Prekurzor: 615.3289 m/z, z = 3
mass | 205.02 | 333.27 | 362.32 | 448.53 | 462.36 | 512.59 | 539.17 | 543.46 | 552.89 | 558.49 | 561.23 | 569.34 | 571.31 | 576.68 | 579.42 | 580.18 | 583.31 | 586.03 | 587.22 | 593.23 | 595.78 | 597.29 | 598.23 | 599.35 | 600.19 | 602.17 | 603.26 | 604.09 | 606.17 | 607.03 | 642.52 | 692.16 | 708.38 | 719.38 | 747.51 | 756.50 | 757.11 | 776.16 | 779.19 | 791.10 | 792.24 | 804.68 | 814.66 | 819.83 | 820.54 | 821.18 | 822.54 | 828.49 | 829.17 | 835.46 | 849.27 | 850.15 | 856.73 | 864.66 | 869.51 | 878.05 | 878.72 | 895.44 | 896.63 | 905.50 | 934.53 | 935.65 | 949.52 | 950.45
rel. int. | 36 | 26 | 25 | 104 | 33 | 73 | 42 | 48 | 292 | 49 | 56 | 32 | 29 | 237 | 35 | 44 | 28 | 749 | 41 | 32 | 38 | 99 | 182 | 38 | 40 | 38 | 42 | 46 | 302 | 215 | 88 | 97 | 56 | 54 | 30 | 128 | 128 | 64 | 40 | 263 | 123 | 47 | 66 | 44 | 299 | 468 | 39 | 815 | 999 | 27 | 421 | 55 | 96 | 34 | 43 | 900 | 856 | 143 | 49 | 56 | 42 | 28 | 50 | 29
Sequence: FGGAEVFIKPASHGTGVVA
Probability correct: 0.99
Molecular formula: C85H130N22O24
Precursor mass error: +1.1 ppm
Intensity explained: 45%
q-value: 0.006
From protein: Small ribosomal subunit protein uS5 (rpsE, Q8A493)
Position in protein: 94-112
Observed mass: 1842.965 Da
Termini: one end was not made by the enzyme
Ion assignments: 205.02 = b2; 333.27 = b4; 448.53 = y10++; 552.89 = b17+++; 561.23 = b6; 586.03 = b18+++; 642.52 = y13++; 692.16 = y14++; 708.38 = b7; 756.50 = y15++; 820.54 = y17++; 828.49 = b17++; 849.27 = y18++; 878.05 = b18++; 895.44 = y10; 896.63 = y10 iso1; 949.52 = b9; 950.45 = b9 iso1

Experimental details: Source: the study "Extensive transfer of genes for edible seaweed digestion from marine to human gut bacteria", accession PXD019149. Sample: Bacteroides thetaiotaomicron. Conditions of this sample: strain: 3731. The protease here was trypsin. Measured on LTQ Orbitrap Classic (CID). Low-resolution MS/MS; allow 0.5 m/z on fragment masses.